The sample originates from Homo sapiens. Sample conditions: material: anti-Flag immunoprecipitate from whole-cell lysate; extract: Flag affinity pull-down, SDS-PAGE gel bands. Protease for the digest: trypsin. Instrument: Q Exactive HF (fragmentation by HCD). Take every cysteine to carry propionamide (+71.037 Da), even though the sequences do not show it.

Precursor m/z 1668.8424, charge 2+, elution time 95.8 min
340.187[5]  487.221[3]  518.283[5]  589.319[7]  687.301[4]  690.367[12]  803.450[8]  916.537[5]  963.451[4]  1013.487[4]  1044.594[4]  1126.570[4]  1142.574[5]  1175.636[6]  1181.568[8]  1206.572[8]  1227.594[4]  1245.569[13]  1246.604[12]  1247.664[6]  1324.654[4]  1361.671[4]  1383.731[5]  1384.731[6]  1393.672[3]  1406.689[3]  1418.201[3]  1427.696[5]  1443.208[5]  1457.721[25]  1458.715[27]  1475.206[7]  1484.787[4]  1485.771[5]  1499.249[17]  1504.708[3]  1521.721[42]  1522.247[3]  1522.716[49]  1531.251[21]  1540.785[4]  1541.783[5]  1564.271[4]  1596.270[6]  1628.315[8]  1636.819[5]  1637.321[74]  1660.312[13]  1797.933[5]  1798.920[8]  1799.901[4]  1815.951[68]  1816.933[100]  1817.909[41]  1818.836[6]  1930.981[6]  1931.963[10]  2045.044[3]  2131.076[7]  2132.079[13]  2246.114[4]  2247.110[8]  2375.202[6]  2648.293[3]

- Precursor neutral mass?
  Taking the proton mass 1.00728 off the m/z and then multiplying by 2 gives 3335.670 Da.

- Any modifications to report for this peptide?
  Yes. Modification(s): oxidation on M6.

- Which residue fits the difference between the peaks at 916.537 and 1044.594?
  Subtraction gives 128.057, which matches the residue mass of glutamine (Q) (128.059).

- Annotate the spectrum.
  y4 518.28
y5 +A 589.32
y6 +T 690.37
y7 +L 803.45
y8 +L 916.54
y9 +Q 1044.59
y10 +M 1175.64
y12 +HA 1383.73
y13 +T 1484.79
y19 2131.08
y20 +D 2246.11
b8 963.45
b10 +KD 1206.57
b12 +SL 1406.69
b13 +D 1521.72
b27^2 1531.25
y16-18 1797.93
y16-17 1798.92
b10-64 1142.57
b13-64 1457.72
b27-18^2 1522.25
parent-64^2 1636.82
parent-17^2 1660.31
int LPE 340.19
int PELM[Oxidation] 487.22
int PELM[Oxidation]AE 687.30
y12 iso1 1384.73
b13-64 iso1 1458.72
b13 iso1 1522.72
y19 iso1 2132.08
y20 iso1 2247.11

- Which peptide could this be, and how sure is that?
  YLPELM[Oxidation]AEKDSLDPSFTHAMQLLTAEIEK
Confidence: probable

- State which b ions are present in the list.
  b8, b10, b12, b13 and b27.

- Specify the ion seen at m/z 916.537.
  Peak m/z 916.537 -> y8: the last 8 residues (LLTAEIEK), charge 1+.